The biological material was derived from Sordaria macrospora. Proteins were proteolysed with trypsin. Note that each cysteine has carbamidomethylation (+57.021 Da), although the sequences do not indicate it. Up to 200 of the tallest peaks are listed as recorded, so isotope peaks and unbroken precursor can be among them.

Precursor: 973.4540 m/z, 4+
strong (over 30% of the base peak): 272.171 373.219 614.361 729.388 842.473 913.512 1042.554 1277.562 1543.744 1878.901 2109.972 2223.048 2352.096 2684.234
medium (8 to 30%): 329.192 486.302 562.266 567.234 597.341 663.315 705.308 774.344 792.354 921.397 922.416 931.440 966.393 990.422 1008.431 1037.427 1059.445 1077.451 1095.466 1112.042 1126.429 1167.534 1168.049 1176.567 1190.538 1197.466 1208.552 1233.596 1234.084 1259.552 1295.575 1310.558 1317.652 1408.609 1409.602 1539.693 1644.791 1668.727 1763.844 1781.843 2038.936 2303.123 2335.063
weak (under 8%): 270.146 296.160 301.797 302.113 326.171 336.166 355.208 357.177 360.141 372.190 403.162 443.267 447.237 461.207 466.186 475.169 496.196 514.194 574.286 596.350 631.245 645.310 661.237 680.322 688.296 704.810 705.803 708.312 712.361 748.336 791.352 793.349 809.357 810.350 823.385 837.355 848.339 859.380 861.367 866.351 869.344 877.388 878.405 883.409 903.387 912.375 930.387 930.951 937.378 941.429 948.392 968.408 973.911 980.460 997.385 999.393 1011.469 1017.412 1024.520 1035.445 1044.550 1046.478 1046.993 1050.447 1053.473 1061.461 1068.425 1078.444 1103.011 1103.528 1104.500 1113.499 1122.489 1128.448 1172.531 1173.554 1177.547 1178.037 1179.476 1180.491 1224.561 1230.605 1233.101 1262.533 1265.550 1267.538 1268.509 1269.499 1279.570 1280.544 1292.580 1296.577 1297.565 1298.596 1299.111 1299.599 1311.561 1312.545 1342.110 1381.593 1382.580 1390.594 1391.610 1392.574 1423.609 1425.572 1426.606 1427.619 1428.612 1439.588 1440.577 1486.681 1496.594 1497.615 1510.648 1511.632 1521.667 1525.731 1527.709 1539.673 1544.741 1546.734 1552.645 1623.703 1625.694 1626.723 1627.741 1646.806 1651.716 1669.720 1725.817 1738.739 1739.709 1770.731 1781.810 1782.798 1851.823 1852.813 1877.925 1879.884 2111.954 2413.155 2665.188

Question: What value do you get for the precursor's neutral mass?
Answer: Evaluating 4 × (m/z − 1.00728) gives 3889.787 Da.

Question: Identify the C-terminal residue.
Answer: Arginine (R)

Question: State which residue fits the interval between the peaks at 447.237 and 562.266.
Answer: Observed 115.029, residue mass 115.027, matched to aspartate (D).

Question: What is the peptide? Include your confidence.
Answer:
* FIWDTEESSLSMIELACPHTPESGMEALDQITPR (prob. 99%)

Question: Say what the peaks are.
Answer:
272.171	y2
302.113	internal WD
336.166	internal PHT
355.208	y3-18
357.177	internal LDQ
360.141	internal TEE
373.219	y3
403.162	internal WDT
447.237	b3
461.207	internal SMIE
466.186	internal ACPH
475.169	internal DTEE
486.302	y4
496.196	internal CPHT
562.266	b4
596.350	y5-18
597.341	y5-17
614.361	y5
645.310	b5-18
663.315	b5
680.322	y18^3+
712.361	y6-17
729.388	y6
774.344	b6-18
792.354	b6
842.473	y7
903.387	b7-18
913.512	y8
921.397	b7
930.951	y17-18^2+
931.440	y17-17^2+
990.422	b8-18
1008.431	b8
1011.469	y18-17^2+
1042.554	y9
1046.478	y19-18^2+
1077.451	b9-18
1095.466	b9
1103.011	y20-18^2+
1103.528	y20-17^2+
1112.042	y20^2+
1167.534	y21-18^2+
1176.567	y21^2+
1190.538	b10-18
1208.552	b10
1230.605	y11
1233.101	y22^2+
1277.562	b11-18
1295.575	b11
1296.577	b11 13C
1298.596	y23^2+
1317.652	y12
1342.110	y24^2+
1408.609	b12-18
1409.602	b12-18 13C
1426.606	b12
1427.619	b12 13C
1428.612	b12 13C2
1525.731	y14-18
1539.693	b13
1543.744	y14
1544.741	y14 13C
1644.791	y15
1668.727	b14
1669.720	b14 13C
1763.844	b15-18
1781.843	b15
1878.901	y17
2038.936	y18
2109.972	b18
2223.048	y20
2335.063	y21-17
2352.096	y21